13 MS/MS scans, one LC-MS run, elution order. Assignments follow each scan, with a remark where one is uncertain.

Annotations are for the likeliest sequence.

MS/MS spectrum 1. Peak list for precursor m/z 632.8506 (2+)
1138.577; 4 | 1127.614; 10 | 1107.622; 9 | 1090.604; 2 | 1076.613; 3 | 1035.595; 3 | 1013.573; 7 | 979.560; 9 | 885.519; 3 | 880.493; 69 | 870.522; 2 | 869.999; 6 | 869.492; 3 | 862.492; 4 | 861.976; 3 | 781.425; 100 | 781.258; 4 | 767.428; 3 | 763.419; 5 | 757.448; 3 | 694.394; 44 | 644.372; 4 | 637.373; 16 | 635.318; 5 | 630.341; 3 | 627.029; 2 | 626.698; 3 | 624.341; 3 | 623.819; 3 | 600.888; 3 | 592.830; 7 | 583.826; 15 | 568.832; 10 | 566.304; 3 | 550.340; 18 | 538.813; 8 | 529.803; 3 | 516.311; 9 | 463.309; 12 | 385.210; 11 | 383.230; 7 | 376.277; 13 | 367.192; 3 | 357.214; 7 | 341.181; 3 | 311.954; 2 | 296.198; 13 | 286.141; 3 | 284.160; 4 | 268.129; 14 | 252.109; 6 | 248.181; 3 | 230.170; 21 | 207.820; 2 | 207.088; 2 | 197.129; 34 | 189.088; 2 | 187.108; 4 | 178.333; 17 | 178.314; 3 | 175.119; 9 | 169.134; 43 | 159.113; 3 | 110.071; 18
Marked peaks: y1 = 376.277, y2 = 463.309, y3 = 550.340, y4 = 637.373, y5 = 694.394, y6 = 781.425, y7 = 880.493, y8 = 979.560, y9 = 1076.613, y9²⁺ = 538.813, b2 = 189.088, b3 = 286.141, b4 = 385.210, y6-H2O = 763.419, y7-H2O = 862.492, y9-H2O²⁺ = 529.803, b3-H2O = 268.129, a4 = 357.214, prec-NH3²⁺ = 624.341, int VS-CO = 159.113, int PV-CO = 169.134, int VS = 187.108, int PV = 197.129, int SPV = 284.160, int PVV = 296.198, int SPVV = 383.230, tag ion = 230.170
Shortlist:
#1 TSPVVSGSSSK(tmt) 99%
Chemical formula: C50[13C]4H94N13[15N]O20 | Theoretical neutral mass: 1263.6873 Da | Mass error: -0.5 ppm | Cleavages seen: 9 of 10 | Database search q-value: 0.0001 | Source protein: Centrosomal protein of 170 kDa (CEP170, Q5SW79) | Protein's organism: Homo sapiens

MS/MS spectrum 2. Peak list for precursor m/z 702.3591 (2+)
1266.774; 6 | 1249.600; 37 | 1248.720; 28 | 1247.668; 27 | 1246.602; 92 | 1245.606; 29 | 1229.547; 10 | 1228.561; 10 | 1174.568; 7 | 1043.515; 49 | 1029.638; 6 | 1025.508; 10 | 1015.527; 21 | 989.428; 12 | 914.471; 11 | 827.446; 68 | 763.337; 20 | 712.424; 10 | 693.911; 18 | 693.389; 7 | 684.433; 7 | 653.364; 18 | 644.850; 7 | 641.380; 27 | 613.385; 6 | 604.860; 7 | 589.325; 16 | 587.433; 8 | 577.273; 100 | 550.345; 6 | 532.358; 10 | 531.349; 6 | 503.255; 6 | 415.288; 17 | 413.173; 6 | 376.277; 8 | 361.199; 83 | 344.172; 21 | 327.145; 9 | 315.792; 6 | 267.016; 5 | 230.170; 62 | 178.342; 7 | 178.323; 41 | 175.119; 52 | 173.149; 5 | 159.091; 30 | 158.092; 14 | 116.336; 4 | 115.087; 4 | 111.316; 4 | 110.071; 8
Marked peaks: y1 = 175.119, y2 = 361.199, y4 = 577.273, y6 = 763.337, y8 = 989.428, b2 = 415.288, b4 = 641.380, b5 = 712.424, b6 = 827.446, b7 = 914.471, b8 = 1043.515, y1-NH3 = 158.092, y2-NH3 = 344.172, b8-H2O = 1025.508, a4 = 613.385, a8 = 1015.527, imm. W = 159.091, tag ion = 230.170
Shortlist:
#1 (tmt)-KGPEADSEWR 70%
#2 K(tmt)GPEADSEWR 15%
The fragments leave the site open.
Source protein: Eukaryotic translation initiation factor 3 subunit A (EIF3A, Q14152) | Protein's organism: Homo sapiens

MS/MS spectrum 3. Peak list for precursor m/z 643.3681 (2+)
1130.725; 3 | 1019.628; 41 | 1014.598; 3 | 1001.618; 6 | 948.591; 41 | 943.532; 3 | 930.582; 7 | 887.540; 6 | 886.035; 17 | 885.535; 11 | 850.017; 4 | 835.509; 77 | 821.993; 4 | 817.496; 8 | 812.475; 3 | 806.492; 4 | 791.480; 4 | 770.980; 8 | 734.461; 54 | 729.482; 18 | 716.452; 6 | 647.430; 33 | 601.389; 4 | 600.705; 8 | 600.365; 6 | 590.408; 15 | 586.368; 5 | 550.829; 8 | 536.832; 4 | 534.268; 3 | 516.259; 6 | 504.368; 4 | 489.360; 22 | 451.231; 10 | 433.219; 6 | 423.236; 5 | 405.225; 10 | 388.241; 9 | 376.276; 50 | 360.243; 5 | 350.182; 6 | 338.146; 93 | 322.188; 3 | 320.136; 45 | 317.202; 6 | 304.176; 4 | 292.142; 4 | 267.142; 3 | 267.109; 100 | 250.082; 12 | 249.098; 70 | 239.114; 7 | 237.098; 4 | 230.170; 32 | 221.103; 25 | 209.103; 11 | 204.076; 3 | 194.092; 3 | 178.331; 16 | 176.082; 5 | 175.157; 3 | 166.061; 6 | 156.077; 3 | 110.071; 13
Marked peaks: y1 = 376.276, y2 = 489.360, y3 = 590.408, y4 = 647.430, y5 = 734.461, y6 = 835.509, y7 = 948.591, y8 = 1019.628, b2 = 267.109, b3 = 338.146, b4 = 451.231, y5-H2O = 716.452, y6-H2O = 817.496, y7-H2O = 930.582, y8-H2O = 1001.618, b2-H2O = 249.098, b3-H2O = 320.136, b4-H2O = 433.219, b5-H2O = 534.268, a2 = 239.114, a4 = 423.236, int HA = 209.103, int HAL = 322.188, imm. H = 110.071, tag ion = 230.170
Shortlist:
#1 EHALTSGTIK(tmt) 99%
Chemical formula: C53[13C]4H97N14[15N]O18 | Theoretical neutral mass: 1284.7241 Da | Mass error: -1.9 ppm | Cleavages seen: 8 of 9 | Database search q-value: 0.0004 | Source protein: Elongin-C (ELOC, Q15369) | Protein's organism: Homo sapiens

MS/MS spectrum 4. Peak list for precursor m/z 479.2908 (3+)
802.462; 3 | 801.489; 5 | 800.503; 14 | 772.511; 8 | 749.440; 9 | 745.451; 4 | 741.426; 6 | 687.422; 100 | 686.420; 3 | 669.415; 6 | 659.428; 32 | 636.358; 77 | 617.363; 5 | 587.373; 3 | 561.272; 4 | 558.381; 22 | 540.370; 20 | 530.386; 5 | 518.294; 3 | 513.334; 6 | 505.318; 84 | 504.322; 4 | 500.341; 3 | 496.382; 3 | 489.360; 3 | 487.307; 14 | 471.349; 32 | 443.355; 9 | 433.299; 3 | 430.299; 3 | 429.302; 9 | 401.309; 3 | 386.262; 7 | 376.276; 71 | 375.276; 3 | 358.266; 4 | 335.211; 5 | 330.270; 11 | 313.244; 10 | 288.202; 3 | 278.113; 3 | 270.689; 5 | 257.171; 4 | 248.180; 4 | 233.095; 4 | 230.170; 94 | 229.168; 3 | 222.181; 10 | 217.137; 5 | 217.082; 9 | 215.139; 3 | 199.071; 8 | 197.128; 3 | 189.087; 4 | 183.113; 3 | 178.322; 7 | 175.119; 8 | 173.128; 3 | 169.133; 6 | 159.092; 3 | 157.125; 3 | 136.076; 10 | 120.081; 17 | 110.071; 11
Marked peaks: y1 = 376.276, y2 = 505.318, y3 = 636.358, y4 = 749.440, b2 = 471.349, b3 = 558.381, b4 = 687.422, b5 = 800.503, y1-H2O = 358.266, y2-H2O = 487.307, b3-H2O = 540.370, b3-H2O²⁺ = 270.689, b4-H2O = 669.415, b4-H2O²⁺ = 335.211, a1 = 330.270, a2 = 443.355, a3 = 530.386, a4 = 659.428, a5 = 772.511, int SE-CO = 189.087, int SE-H2O = 199.071, int SE = 217.082, tag ion = 230.170
Shortlist:
#1 K(tmt)LSEIMEK(tmt) 90%
Chemical formula: C58[13C]8H116N12[15N]2O18S | Theoretical neutral mass: 1434.8522 Da | Mass error: -1.1 ppm | Cleavages seen: 6 of 7 | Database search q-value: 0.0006 | Source protein: Adenylate kinase isoenzyme 1 (AK1, P00568) | Protein's organism: Homo sapiens

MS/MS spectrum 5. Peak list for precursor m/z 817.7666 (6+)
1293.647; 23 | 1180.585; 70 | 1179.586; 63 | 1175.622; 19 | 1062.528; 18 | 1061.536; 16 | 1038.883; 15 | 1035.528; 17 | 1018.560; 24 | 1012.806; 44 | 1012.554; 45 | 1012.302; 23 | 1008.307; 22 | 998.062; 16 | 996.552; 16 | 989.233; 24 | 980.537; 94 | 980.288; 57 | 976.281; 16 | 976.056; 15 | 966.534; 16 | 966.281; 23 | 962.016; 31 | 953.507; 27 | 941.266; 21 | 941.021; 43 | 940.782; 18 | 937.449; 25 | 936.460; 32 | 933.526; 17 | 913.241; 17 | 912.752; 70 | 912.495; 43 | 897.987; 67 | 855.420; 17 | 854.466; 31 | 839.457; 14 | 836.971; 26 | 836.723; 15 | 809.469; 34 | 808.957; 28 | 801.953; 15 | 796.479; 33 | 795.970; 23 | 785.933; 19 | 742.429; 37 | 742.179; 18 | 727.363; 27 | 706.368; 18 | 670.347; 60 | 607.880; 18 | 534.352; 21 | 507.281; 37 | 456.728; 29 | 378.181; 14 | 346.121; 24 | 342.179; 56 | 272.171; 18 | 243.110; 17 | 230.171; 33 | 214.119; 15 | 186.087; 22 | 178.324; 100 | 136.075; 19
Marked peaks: y3 = 534.352, y14²⁺ = 839.457, b3 = 507.281, b4 = 670.347, b5 = 727.363, b6 = 855.420, b20²⁺ = 1179.586, imm. Y = 136.075, tag ion = 230.171
Shortlist:
#1 (tmt)-GYGYGQGAGTLSTDK(tmt)GESLGIK(tmt)HEEAPGHRPTTNPN(deam)ASK(tmt) via the M+1 peak 40%
#2 (tmt)-GYGYGQGAGTLSTDK(tmt)GESLGIK(tmt)HEEAPGHRPTTN(deam)PNASK(tmt) via the M+1 peak 20%

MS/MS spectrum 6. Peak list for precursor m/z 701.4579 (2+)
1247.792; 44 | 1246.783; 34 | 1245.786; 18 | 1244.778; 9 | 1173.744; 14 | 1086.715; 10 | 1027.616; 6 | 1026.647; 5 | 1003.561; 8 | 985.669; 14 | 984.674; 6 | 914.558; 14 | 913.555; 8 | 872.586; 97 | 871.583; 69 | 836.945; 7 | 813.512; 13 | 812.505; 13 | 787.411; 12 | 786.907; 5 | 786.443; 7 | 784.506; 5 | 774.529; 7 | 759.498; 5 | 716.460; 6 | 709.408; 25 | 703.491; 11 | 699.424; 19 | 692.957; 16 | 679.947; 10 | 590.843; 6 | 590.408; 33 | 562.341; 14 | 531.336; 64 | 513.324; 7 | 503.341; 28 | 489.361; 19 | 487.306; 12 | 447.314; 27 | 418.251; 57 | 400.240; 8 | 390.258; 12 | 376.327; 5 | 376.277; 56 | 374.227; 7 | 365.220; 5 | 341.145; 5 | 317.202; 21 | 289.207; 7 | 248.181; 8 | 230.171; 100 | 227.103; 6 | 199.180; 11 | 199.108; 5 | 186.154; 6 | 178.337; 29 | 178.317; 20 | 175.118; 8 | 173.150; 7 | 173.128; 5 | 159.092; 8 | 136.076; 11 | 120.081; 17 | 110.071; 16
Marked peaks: y1 = 376.277, y2 = 489.361, y3 = 590.408, y4 = 703.491, y5 = 774.529, y6 = 871.583, y7 = 984.674, b1 = 317.202, b2 = 418.251, b3 = 531.336, b5 = 699.424, b6 = 812.505, b7 = 913.555, b8 = 1026.647, b2-H2O = 400.240, b3-H2O = 513.324, a1 = 289.207, a2 = 390.258, a3 = 503.341, tag ion = 230.171, b6+i = 813.512
Shortlist:
#1 (tmt)-STLPAITLK(tmt) 99%
Chemical formula: C59[13C]8H118N12[15N]2O17 | Theoretical neutral mass: 1400.9008 Da | Mass error: +0.3 ppm | Cleavages seen: 8 of 8 | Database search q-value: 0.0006 | Source protein: Cathepsin D (CTSD, P07339) | Protein's organism: Homo sapiens | Specificity: one end was not made by the enzyme

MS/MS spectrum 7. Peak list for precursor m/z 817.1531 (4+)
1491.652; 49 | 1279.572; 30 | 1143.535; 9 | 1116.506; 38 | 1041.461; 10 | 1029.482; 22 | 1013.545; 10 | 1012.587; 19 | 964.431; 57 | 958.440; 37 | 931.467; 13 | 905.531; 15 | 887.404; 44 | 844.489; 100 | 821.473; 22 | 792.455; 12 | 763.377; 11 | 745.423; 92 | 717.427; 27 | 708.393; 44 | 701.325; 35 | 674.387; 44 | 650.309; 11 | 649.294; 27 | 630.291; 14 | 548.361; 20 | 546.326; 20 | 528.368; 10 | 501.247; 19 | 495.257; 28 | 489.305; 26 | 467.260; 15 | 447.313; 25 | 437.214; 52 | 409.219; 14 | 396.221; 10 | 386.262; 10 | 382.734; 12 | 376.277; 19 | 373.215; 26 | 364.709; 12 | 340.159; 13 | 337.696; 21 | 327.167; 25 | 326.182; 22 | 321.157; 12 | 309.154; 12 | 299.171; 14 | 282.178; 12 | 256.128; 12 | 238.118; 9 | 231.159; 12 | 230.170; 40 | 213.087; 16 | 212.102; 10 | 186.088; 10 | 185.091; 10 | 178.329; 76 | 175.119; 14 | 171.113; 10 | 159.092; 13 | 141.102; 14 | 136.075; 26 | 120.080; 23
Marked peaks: y1 = 175.119, y3 = 501.247, y4 = 630.291, y5 = 701.325, y6 = 887.404, y7 = 958.440, y8 = 1029.482, y9 = 1116.506, y10 = 1279.572, y12 = 1491.652, y17²⁺ = 964.431, b2 = 489.305, b3 = 546.326, b4 = 674.387, b4²⁺ = 337.696, b5 = 745.423, b5²⁺ = 373.215, b6 = 844.489, b8 = 1012.587, y2-NH3 = 321.157, a5 = 717.427, int AV = 171.113, int PD-CO = 185.091, int GQ = 186.088, int PGG = 212.102, int PD = 213.087, int PTG-H2O = 238.118, int PTG = 256.128, int QAV = 299.171, int PPGG = 309.154, int APTG = 327.167, int PGGQ = 340.159, int QAVP = 396.221, int PPGGQ = 437.214, int PAPTGA = 495.257, imm. Y = 136.075, imm. W = 159.092, tag ion = 230.170
Shortlist:
#1 K(tmt)MGQAVPAPTGAPPGGQPDYSAAWAEYYR 99%
Chemical formula: C145[13C]4H218N37[15N]O43S | Theoretical neutral mass: 3264.5865 Da | Mass error: -1.0 ppm | Cleavages seen: 17 of 28 | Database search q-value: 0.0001 | Source protein: Far upstream element-binding protein 1 (FUBP1, Q96AE4) | Protein's organism: Homo sapiens

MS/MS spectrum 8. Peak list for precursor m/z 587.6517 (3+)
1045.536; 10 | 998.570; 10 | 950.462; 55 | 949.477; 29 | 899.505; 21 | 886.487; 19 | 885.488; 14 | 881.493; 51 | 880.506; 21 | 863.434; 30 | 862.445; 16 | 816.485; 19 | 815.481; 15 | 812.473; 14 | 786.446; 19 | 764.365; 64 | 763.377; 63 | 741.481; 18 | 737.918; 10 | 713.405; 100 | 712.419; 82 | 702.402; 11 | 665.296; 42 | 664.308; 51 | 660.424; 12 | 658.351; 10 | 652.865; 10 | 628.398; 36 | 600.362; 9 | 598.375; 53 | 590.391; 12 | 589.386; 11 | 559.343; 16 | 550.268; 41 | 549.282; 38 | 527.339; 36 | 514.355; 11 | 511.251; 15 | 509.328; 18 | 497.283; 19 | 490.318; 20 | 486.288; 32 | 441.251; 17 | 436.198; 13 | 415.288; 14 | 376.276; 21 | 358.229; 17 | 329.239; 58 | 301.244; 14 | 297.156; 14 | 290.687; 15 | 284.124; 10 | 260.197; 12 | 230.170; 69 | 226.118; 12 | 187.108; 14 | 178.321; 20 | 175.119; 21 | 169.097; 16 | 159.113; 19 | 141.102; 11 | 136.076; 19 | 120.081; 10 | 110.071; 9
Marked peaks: y1 = 175.119, y3 = 436.198, y4 = 549.282, y5 = 664.308, y6 = 763.377, y7 = 862.445, y8 = 949.477, b1 = 329.239, b3 = 527.339, b4 = 598.375, b5 = 713.405, b6 = 812.473, b7 = 899.505, b8 = 998.570, b3-H2O = 509.328, b7-H2O = 881.493, a1 = 301.244, tag ion = 230.170
Shortlist:
#1 (tmt)-VPTAN(deam)VSVVDLTC(cam)R 95%
Chemical formula: C72[13C]4H130N19[15N]O25S | Theoretical neutral mass: 1759.9341 Da | Mass error: -0.5 ppm | Cleavages seen: 11 of 13 | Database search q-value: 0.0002 | Source protein: Glyceraldehyde-3-phosphate dehydrogenase (GAPDH, P04406) | Protein's organism: Homo sapiens

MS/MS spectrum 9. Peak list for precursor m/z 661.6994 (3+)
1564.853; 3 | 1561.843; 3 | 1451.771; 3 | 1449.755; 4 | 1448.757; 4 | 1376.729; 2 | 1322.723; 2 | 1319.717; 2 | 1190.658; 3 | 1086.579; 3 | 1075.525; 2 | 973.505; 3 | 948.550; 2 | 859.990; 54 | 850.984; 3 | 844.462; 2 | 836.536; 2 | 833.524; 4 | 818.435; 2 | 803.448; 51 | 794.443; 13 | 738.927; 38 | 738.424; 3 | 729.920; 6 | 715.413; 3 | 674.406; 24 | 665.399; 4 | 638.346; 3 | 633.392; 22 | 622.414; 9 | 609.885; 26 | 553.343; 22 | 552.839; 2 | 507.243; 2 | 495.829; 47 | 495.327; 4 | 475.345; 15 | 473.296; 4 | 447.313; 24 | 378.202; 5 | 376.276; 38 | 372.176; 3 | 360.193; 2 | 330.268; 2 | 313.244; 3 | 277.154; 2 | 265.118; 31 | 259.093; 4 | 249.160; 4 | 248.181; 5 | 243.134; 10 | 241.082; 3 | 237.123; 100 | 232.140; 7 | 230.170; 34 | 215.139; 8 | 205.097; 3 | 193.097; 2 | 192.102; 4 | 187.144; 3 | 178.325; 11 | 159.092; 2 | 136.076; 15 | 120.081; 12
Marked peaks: y1 = 376.276, y2 = 447.313, y3 = 633.392, y4²⁺ = 495.829, y5²⁺ = 553.343, y6²⁺ = 609.885, y7²⁺ = 674.406, y8²⁺ = 738.927, y9²⁺ = 803.448, y10²⁺ = 859.990, b2 = 265.118, b3 = 378.202, b4 = 507.243, y7-H2O²⁺ = 665.399, y8-H2O²⁺ = 729.920, y9-H2O²⁺ = 794.443, y10-H2O²⁺ = 850.984, b3-H2O = 360.193, a2 = 237.123, int LE-CO = 215.139, int EE-H2O = 241.082, int LE = 243.134, int YL-CO = 249.160, int EE = 259.093, int YL = 277.154, int LEE = 372.176, imm. Y = 136.076, imm. W = 159.092, tag ion = 230.170
Shortlist:
#1 TYLEEELDK(tmt)WAK(tmt) 99%
Chemical formula: C86[13C]8H145N17[15N]2O27 | Theoretical neutral mass: 1982.0766 Da | Mass error: -0.1 ppm | Cleavages seen: 10 of 11 | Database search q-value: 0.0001 | Source protein: Kynureninase (KYNU, Q16719) | Protein's organism: Homo sapiens

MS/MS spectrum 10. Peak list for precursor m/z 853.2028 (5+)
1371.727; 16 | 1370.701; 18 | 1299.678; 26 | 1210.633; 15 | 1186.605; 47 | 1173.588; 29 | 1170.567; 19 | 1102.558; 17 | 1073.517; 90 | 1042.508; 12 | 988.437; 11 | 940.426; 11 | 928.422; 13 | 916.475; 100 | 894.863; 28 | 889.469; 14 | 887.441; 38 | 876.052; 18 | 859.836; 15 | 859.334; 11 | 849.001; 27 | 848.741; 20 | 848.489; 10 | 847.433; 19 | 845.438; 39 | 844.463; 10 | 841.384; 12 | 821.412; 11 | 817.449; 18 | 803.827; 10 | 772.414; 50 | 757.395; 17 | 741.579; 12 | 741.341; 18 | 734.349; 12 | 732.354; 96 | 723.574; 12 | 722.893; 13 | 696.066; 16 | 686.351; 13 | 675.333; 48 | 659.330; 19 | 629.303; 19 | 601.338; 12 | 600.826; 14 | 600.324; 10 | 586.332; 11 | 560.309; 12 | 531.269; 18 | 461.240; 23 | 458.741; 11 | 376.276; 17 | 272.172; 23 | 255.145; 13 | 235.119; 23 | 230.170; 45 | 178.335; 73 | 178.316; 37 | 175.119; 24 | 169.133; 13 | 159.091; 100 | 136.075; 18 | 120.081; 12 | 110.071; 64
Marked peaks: y1 = 175.119, y2 = 272.172, y4 = 531.269, y5 = 659.330, y6 = 772.414, y7 = 887.441, y8 = 1073.517, y9 = 1186.605, y10 = 1299.678, b2 = 461.240, b3 = 560.309, b4 = 675.333, b5 = 732.354, b6 = 845.438, b7 = 916.475, b8 = 1102.558, b9 = 1173.588, y2-NH3 = 255.145, a6 = 817.449, int PH = 235.119, imm. H = 110.071, imm. W = 159.091, tag ion = 230.170
Shortlist:
#1 (tmt)-AC(cam)VN(deam)GIAWAPHSSC(cam)HIC(cam)TAADDHQALIWDIQQMPR via the M+2 peak 90%
Chemical formula: C180[13C]4H280N53[15N]O55S4 | Theoretical neutral mass: 4258.9760 Da | Cleavages seen: 17 of 34 | Source protein: DDB1- and CUL4-associated factor 7 (DCAF7, P61962) | Protein's organism: Homo sapiens

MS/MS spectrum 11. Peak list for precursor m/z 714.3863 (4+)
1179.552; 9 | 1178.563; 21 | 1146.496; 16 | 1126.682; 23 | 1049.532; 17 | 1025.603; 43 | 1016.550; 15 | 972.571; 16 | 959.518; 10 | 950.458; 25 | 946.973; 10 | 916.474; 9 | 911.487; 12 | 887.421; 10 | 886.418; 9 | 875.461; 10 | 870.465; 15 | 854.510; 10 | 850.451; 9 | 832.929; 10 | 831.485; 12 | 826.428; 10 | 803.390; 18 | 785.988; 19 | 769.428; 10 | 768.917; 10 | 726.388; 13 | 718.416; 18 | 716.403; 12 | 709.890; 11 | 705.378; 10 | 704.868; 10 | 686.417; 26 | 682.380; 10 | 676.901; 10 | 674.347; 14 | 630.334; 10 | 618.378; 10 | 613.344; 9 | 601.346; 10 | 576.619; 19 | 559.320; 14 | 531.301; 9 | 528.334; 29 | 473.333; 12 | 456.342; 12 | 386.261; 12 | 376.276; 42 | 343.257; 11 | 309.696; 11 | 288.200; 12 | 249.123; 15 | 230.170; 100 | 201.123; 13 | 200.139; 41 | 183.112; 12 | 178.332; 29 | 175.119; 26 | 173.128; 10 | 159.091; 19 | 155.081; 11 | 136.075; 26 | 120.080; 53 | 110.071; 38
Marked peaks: y1 = 175.119, y2 = 288.200, y6 = 718.416, y7 = 831.485, y10 = 1126.682, y12²⁺ = 785.988, y13²⁺ = 854.510, y18³⁺ = 826.428, b3 = 726.388, b4 = 886.418, b6 = 1146.496, b9³⁺ = 576.619, prec-NH3⁴⁺ = 709.890, imm. H = 110.071, imm. F = 120.080, imm. Y = 136.075, imm. W = 159.091, tag ion = 230.170, b4+i = 887.421
Shortlist:
#1 (tmt)-FWYC(cam)MEHSK(tmt)PVVLSLETLR via the M+1 peak 99%
Chemical formula: C126[13C]8H207N29[15N]2O33S2 | Theoretical neutral mass: 2852.5123 Da | Cleavages seen: 10 of 18 | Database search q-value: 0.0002 | Source protein: Nesprin-2 (SYNE2, Q8WXH0) | Protein's organism: Homo sapiens

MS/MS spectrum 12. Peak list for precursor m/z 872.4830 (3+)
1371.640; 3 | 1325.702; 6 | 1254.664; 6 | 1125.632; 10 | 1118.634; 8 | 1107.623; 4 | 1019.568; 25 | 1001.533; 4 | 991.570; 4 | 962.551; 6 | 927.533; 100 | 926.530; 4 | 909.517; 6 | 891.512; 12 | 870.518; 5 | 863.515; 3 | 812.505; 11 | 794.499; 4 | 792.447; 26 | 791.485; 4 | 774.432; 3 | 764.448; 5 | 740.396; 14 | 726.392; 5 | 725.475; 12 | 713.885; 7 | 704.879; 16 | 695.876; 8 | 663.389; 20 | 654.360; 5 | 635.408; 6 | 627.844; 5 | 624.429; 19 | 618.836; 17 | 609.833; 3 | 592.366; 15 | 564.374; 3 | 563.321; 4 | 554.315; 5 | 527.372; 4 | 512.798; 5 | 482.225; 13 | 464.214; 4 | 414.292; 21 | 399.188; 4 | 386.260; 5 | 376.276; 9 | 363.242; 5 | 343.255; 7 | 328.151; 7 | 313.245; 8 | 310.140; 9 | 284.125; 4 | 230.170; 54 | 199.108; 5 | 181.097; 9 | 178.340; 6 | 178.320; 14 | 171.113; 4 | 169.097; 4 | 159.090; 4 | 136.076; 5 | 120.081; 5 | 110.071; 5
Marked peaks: y1 = 376.276, y3 = 592.366, y5 = 792.447, y6 = 891.512, y7 = 962.551, y8 = 1019.568, y9 = 1118.634, b1 = 343.255, b2 = 414.292, b4 = 624.429, b5 = 725.475, b6 = 812.505, b7 = 927.533, b9 = 1125.632, b10 = 1254.664, b11 = 1325.702, y5-H2O = 774.432, b6-H2O = 794.499, b7-H2O = 909.517, b9-H2O = 1107.623, int AP = 169.097, int AV = 171.113, int PT-H2O = 181.097, int PT = 199.108, int PTE-H2O = 310.140, int PTE = 328.151, int PTEA = 399.188, imm. F = 120.081, tag ion = 230.170
Shortlist:
#1 (tmt)-LAPITSDPTEATAVGAVEAS(-h2o)FK(tmt) 90%
Chemical formula: C112[13C]8H193N25[15N]2O37 | Theoretical neutral mass: 2614.4260 Da | Mass error: +0.5 ppm | Cleavages seen: 16 of 21 | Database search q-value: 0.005 | Source protein: Pyruvate kinase PKM (PKM, P14618) | Protein's organism: Homo sapiens

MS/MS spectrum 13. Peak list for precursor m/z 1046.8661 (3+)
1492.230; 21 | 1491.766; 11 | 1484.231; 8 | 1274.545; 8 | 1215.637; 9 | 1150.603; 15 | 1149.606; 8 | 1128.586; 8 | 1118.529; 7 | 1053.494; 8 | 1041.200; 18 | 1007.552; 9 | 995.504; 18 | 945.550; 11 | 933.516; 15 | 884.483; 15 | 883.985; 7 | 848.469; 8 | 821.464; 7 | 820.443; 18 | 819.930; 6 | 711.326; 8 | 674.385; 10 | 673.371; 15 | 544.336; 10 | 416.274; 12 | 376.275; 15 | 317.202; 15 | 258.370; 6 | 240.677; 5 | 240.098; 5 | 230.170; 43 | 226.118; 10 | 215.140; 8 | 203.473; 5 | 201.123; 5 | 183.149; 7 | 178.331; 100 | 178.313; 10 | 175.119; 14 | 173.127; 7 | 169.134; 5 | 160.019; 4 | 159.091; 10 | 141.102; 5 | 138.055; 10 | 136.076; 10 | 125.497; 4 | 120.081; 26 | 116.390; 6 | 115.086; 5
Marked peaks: y1 = 175.119, y5 = 711.326, b1 = 317.202, b2 = 416.274, b3 = 544.336, b4 = 673.371, b5 = 820.443, b6 = 933.516, b8 = 1149.606, imm. F = 120.081, imm. Y = 136.076, tag ion = 230.170, b8+i = 1150.603
Shortlist:
#1 (tmt)-SVQEFLTDMK(tmt)QVFTNAEVYNC(cam)R via the M+1 peak 75%
#2 (tmt)-SVQEFLTDMK(tmt)QVFTN(deam)AEVYNC(cam)R 10%
Either deamidation, or the instrument picked a heavier isotope.
Source protein: Tyrosine-protein kinase BAZ1B (BAZ1B, Q9UIG0) | Protein's organism: Homo sapiens

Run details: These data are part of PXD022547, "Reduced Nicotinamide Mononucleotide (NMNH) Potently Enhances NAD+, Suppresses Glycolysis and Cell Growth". The sample comes from Homo sapiens. Recorded for this sample: material: cultured cells. Proteins were proteolysed with trypsin. Fragmentation: HCD; instrument: Orbitrap Fusion Lumos.